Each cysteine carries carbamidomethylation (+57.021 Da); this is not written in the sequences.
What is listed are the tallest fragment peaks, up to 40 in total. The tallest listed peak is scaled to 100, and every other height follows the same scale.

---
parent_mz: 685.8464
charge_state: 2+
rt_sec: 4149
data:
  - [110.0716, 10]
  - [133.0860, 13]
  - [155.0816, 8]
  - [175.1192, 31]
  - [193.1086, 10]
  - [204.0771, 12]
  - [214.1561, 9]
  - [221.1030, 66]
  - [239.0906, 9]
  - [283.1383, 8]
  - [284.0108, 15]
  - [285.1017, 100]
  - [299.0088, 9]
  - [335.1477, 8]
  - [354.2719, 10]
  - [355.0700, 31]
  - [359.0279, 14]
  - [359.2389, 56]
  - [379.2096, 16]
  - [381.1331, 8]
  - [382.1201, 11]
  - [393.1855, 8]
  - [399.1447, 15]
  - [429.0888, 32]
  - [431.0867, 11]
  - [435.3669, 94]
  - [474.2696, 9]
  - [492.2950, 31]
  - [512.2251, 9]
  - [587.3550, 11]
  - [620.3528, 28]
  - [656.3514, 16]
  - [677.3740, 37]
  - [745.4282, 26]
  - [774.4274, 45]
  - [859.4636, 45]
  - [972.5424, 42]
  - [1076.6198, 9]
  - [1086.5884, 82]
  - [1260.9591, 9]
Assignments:
- y1, 175.1192
- y3, 359.2389
- y4, 474.2696
- y5, 587.3550
- y7, 745.4282
- y8, 859.4636
- y9, 972.5424
- y10, 1086.5884
- b2, 285.1017
- b3, 399.1447
- b4, 512.2251
- b2-CH4SO, 221.1030
- b3-CH4SO, 335.1477
- b3-H2O, 381.1331
- b3-NH3, 382.1201
- imm. H, 110.0716
Putative peptide: M(ox)HNLNSALDALR
Confidence: very strong, 99%
Modified residues: oxidation on M1 | Chemical formula: C56H95N19O19S | Precursor error: +0.7 ppm | Backbone bonds with an ion: 8 of 11 | Protein: Neurogenin-3 (NEUROG3, Q9Y4Z2) | Protein positions: 96-107 | Precursor neutral mass: 1369.678 Da | Residues whose order the peaks leave open: M1-H2, S6-A7, A10-L11

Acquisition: Species sampled: Homo sapiens. The protease here was trypsin. Fragmentation was carried out by HCD.